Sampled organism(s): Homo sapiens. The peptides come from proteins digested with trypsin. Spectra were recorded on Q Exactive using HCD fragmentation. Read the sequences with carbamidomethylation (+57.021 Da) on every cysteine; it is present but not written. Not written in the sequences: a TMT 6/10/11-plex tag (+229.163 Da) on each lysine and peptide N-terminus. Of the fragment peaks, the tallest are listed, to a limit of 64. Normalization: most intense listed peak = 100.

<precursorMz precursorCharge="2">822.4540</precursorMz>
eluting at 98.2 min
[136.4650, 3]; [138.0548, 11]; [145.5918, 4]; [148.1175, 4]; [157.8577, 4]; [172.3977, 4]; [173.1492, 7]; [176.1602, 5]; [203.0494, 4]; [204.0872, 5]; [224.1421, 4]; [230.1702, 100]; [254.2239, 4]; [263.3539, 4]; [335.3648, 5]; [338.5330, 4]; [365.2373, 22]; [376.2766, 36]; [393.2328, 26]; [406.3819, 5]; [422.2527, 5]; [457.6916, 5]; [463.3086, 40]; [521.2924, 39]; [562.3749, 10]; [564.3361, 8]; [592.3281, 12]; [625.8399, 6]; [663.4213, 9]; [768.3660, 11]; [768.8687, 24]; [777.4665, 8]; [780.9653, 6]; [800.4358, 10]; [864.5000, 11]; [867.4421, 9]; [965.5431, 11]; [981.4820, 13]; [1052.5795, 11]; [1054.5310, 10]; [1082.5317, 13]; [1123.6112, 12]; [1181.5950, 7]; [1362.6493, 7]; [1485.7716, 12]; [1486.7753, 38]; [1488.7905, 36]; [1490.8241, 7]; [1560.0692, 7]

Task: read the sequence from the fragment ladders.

Since the precursor at m/z 822.4540 has charge 2+, its neutral mass is 1642.893 Da.

y ladder as read from the C-terminus, with water plus a proton (19.018) as the base:
y1 376.2766: +357.2588 = K(+229.16)
y2 463.3086: +87.0320 = S
y3 562.3749: +99.0663 = V
y4 663.4213: +101.0464 = T
y5 777.4665: +114.0452 = N
y6 864.5000: +87.0335 = S
y7 965.5431: +101.0431 = T
y8 1052.5795: +87.0364 = S
y9 1123.6112: +71.0317 = A
Subtracting the last y ion from MH+: 520.29 = a gap that fits Q + Y, after taking off the terminal +229.16 (order open)

The b series is read from the N-terminus and starts from a proton (1.007):
b1 393.2328: +392.2255 = Y with the terminal +229.16
b2 521.2924: +128.0596 = Q
b3 592.3281: +71.0357 = A
b? 867.4421: +275.1140 = a gap that fits F + Q (order open)
b? 981.4820: +114.0399 = N
b? 1082.5317: +101.0497 = T
b? 1181.5950: +99.0633 = V
From the last b ion to the whole peptide (MH+ - H2O): 444.30 = a gap that fits K(+229.16) + S (order open)

Spectrum assigned to YQASTSNTVSK (calc. 1642.893 Da).

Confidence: 99%
Peak labels: 230.17 tag ion | 365.24 a1 | 376.28 y1 | 393.23 b1 | 463.31 y2 | 521.29 b2 | 562.37 y3 | 564.34 a3 | 592.33 b3 | 663.42 y4 | 777.47 y5 | 864.50 y6 | 867.44 b6 | 965.54 y7 | 981.48 b7 | 1052.58 y8 | 1054.53 a8 | 1082.53 b8 | 1123.61 y9 | 1181.60 b9